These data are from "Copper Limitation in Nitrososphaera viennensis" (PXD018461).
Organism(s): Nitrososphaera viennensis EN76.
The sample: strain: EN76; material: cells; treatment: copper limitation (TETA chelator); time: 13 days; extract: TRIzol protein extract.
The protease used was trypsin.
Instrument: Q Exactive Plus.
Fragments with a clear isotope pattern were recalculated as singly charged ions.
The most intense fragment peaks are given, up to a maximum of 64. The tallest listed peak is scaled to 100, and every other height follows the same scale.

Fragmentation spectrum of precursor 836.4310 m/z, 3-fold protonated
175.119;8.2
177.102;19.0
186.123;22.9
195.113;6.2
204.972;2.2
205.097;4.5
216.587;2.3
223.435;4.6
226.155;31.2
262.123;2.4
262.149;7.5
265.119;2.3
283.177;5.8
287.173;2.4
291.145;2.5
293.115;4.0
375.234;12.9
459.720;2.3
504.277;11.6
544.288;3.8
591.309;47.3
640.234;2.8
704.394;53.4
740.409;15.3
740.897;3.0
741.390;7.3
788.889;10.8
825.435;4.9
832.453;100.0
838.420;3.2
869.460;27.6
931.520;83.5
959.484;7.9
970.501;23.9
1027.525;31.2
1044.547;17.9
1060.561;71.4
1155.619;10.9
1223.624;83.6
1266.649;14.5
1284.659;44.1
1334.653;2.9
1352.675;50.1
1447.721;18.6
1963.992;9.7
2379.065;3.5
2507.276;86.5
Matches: {"GFGGPKPVETGKEYEVQISEISR": "99%"}
PTMs: none; Monoisotopic mass: 2506.2704 Da; Precursor mass error: +0.3 ppm; Bond coverage: 18 of 22; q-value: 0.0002; Neutral mass: 2506.271 Da; Stretches of unproven order: G1-F2, G4-K6, P7-V8
Interpreted peaks:
175.119,y1
177.102,a2
186.123,internal GK
205.097,b2
226.155,internal PK
262.123,b3
262.149,y2
265.119,internal EY-CO
283.177,internal GPK
287.173,internal TGK
293.115,internal EY
375.234,y3
504.277,y4
544.288,b6
591.309,y5
704.394,y6
740.409,b8
788.889,b15²⁺
832.453,y7
838.420,b16²⁺
869.460,b9
931.520,y8
970.501,b10
1027.525,b11
1060.561,y9
1155.619,b12
1223.624,y10
1266.649,b13-H2O
1284.659,b13
1334.653,y11-H2O
1352.675,y11
1447.721,b14
1963.992,y17
2507.276,precursor